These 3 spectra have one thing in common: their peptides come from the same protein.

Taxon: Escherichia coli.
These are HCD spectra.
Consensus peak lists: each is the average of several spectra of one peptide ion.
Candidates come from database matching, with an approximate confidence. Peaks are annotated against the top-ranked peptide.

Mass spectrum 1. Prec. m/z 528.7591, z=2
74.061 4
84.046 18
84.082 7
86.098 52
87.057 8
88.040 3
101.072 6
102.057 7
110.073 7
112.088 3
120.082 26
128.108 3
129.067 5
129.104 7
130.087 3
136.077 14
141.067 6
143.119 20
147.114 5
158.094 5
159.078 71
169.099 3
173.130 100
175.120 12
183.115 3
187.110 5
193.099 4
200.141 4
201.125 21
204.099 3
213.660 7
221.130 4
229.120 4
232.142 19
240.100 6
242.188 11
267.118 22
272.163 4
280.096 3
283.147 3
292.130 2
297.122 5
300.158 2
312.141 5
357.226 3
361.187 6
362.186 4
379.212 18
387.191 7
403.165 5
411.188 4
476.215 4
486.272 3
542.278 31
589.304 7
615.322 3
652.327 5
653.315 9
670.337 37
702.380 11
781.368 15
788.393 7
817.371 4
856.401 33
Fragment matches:
y(1)	175.120
y(2)	232.142
y(3)	379.212
y(4)	542.278
y(5)	670.337
y(6)	856.401
b(2)	201.125
b(3)	387.191
y(1)-NH3	158.094
y(3)-NH3	362.186
y(5)-NH3	653.315
b(2)-H2O	183.115
a(2)	173.130
int LE(cam)-CO	272.163
int QY	292.130
int LE(cam)	300.158
Q-NH3 immonium	84.046
L/I immonium	86.098
Q immonium	101.072
R-NH3 immonium	112.088
F immonium	120.082
Y immonium	136.077
Possible peptides:
- SLE(cam)QYFGR (fairly confident, 90%)
- (cam)-SLEQYFGR (doubtful, 5%)
Localization is not certain.

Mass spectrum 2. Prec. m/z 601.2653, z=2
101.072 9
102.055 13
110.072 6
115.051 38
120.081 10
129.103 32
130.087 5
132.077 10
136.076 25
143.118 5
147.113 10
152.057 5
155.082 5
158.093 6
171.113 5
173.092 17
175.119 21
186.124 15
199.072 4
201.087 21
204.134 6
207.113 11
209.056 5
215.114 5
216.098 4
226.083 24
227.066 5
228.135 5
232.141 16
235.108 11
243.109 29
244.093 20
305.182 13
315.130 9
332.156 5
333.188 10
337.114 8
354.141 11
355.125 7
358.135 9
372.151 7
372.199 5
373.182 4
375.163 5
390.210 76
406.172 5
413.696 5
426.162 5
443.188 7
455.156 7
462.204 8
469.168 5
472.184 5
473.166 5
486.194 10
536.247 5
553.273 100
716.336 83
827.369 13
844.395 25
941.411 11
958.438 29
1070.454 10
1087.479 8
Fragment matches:
y(1)	175.119
y(2)	232.141
y(3)	333.188
y(4)	390.210
y(5)	553.273
y(6)	716.336
y(7)	844.395
y(8)	958.438
y(9)	1087.479
b(1)	115.051
b(2)	244.093
b(3)	358.135
b(4)	486.194
y(1)-NH3	158.093
y(2)-NH3	215.114
y(4)-H2O	372.199
y(4)-NH3	373.182
y(5)-NH3	536.247
y(7)-NH3	827.369
y(7)-H2O(2+)	413.696
y(8)-NH3	941.411
y(9)-NH3	1070.454
b(2)-H2O	226.083
b(4)-NH3	469.168
a(2)	216.098
int NQ	243.109
int ENQ-H2O	354.141
int ENQ	372.151
int NQY	406.172
Q immonium	101.072
E immonium	102.055
Y immonium	136.076
Possible peptides:
- (carb)-AENQYYGTGR (confident, 99%)

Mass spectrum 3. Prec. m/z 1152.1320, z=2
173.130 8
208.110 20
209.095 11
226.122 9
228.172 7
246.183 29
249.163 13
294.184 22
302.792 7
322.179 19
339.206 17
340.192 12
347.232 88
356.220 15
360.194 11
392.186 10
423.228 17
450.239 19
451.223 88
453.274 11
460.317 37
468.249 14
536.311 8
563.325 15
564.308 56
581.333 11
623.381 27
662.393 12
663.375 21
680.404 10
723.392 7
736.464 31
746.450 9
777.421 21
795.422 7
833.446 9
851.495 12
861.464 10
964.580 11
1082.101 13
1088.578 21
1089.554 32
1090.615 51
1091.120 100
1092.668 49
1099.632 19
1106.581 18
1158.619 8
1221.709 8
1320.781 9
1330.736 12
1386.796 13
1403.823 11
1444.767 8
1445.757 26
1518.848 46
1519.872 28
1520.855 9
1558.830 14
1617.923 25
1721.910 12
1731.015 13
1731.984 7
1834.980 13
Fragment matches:
y(2)	246.183
y(3)	347.232
y(4)	460.317
y(5)	623.381
y(6)	736.464
y(7)	851.495
y(8)	964.580
y(9)	1092.668
y(10)	1221.709
y(11)	1320.781
b(2)	226.122
b(3)	339.206
b(4)	468.249
b(5)	581.333
b(6)	680.404
y(2)-H2O	228.172
b(2)-H2O	208.110
b(2)-NH3	209.095
b(3)-NH3	322.179
b(4)-H2O	450.239
b(4)-NH3	451.223
b(5)-H2O	563.325
b(5)-NH3	564.308
b(6)-H2O	662.393
b(6)-NH3	663.375
b(7)-H2O	777.421
int PLE	340.192
int LEL	356.220
int DLY	392.186
int PLEL	453.274
Possible peptides:
- QPLELVDM(cam)VEKLDLYITVK (confident, 99%)

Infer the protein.
Small ribosomal subunit protein uS9 (rpsI, P0A7X3).

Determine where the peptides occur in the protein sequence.
AENQYYGTGR (2-11), SLEQYFGR (34-41), QPLELVDMVEKLDLYITVK (50-68).

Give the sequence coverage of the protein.
37 of 130 residues (28%).